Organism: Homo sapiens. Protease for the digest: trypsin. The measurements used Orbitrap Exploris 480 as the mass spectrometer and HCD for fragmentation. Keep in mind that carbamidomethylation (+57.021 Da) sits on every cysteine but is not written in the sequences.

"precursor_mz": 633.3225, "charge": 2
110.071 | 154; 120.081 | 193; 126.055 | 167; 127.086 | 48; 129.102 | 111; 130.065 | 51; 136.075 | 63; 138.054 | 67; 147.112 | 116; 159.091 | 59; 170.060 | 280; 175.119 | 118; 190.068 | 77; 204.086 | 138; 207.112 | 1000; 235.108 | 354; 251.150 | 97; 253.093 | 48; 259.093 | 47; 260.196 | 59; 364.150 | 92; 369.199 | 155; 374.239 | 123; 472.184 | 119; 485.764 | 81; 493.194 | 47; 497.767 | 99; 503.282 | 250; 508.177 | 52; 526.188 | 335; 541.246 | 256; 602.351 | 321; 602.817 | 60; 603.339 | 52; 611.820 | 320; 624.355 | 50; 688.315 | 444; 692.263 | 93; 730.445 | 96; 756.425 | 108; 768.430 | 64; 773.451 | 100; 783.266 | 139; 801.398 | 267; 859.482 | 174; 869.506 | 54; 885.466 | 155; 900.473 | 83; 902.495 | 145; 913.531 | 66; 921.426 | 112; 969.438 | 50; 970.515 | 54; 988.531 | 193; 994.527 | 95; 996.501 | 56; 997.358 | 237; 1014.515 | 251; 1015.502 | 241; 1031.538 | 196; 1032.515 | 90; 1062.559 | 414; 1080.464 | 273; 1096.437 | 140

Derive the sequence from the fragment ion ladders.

Precursor neutral mass is 1264.630 Da (m/z 633.3225, charge state 2+).

y series, C-terminal end first, starting from the mass of water plus a proton (19.018):
y1 147.112: +128.094 = K
y2 260.196: +113.084 = L/I
y3 374.239: +114.043 = N
y4 503.282: +129.043 = E
y5 602.351: +99.069 = V
y6 773.451: +171.100 = K(+43.01)
y7 902.495: +129.044 = E
y8 1031.538: +129.043 = E
Between the last y ion and the whole peptide (MH+): 234.10 = a mass that would fit A + Y, or F + S, or H + P

Here is the b series, read from the N-terminus and starting from a proton (1.007):
b2 235.108: +234.101 = a mass that would fit A + Y, or F + S, or H + P
b3 364.150: +129.042 = E
b4 493.194: +129.044 = E

These steps get as far as [gap 234.101]EEK[+43.0058]VENLK, leaving the gaps open. L is written for L/I.

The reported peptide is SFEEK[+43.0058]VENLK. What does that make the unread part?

Gap 234.101 -> SF (234.100)
Total: 1264.630 Da calculated, 1264.630 Da from the precursor.

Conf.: 0.90
Peak assignments: 120.081 is immonium F; 129.102 is y1-H2O; 147.112 is y1; 207.112 is a2; 235.108 is b2; 260.196 is y2; 364.150 is b3; 374.239 is y3; 493.194 is b4; 503.282 is y4; 602.351 is y5; 756.425 is y6-NH3; 773.451 is y6; 885.466 is y7-NH3; 902.495 is y7; 1014.515 is y8-NH3; 1031.538 is y8